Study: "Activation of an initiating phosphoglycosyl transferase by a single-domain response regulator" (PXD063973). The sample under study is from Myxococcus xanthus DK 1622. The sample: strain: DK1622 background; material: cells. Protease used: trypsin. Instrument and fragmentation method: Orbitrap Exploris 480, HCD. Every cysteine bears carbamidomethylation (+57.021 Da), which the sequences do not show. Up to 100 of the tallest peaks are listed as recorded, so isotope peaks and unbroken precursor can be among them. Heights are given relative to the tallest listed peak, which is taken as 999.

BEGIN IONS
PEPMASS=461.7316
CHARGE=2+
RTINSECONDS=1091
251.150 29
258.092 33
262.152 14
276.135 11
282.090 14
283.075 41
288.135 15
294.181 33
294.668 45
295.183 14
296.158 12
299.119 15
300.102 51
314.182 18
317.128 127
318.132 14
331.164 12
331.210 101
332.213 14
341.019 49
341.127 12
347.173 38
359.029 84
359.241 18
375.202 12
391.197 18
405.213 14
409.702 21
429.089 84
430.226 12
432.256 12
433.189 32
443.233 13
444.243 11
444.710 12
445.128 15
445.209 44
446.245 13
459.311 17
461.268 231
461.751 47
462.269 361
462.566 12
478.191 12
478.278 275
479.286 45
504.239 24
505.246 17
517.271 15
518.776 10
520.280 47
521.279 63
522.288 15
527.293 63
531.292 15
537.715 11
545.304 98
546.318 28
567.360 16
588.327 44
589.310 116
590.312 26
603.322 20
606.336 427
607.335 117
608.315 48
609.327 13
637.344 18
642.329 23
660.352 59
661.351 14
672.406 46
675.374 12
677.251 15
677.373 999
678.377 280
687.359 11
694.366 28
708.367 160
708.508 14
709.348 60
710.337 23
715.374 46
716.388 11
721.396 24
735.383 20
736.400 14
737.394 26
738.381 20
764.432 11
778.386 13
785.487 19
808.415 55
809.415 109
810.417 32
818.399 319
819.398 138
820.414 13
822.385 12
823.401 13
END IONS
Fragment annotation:
- y3 +VGR, 331.210
- y4 +F, 478.278
- y5 +Q, 606.336
- y6 +A, 677.373
- y7 +M, 808.415
- b3 +NMA, 317.128
- y3-NH3, 314.182
- y5-NH3, 589.310
- y6-NH3, 660.352
- b3-H2O, 299.119
- b3-NH3, 300.102
- internal QF, 276.135
- internal AQF, 347.173
- internal QFV, 375.202
- b3 isotope, 318.132
- y3 isotope, 332.213
- y4 isotope, 479.286
- y5-NH3 isotope, 590.312
- y5 isotope, 607.335
- y6-NH3 isotope, 661.351
- y6 isotope, 678.377
Peptide: NMAQFVGR - 0.99
PTMs: none | Mass error: -0.5 ppm | Matched intensity: 47% | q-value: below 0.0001 | Protein match: Type II/IV secretion system ATPase, TadA family (MXAN_0759, Q1DE98) | Location: 111-118 | Species: Myxococcus xanthus | Measured neutral mass: 921.449 Da | Order not fixed by the main ion series: V6-R8